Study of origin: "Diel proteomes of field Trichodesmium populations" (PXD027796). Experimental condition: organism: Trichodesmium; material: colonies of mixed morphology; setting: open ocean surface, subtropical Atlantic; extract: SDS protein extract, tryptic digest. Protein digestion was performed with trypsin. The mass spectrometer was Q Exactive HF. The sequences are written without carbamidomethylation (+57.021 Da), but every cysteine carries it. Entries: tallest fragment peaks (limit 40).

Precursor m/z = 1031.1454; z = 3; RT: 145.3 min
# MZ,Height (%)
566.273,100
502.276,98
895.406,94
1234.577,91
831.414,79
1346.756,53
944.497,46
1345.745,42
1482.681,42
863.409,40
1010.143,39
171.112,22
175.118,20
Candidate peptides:
1. AVYECLRGGLDFTKDDENINSQPFM(ox)R | 0.90
Mods: oxidation on M25
Theoretical neutral mass: 3090.4175 Da
Mass error: -1.0 ppm
Bond coverage: 7 of 25
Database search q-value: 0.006
Precursor neutral mass: 3090.414 Da
Assignments:
y1 175.118
y4 566.273
y7 895.406
b2 171.112
b11 1234.577
b13 1482.681
b15++ 863.409
y4-CH4SO 502.276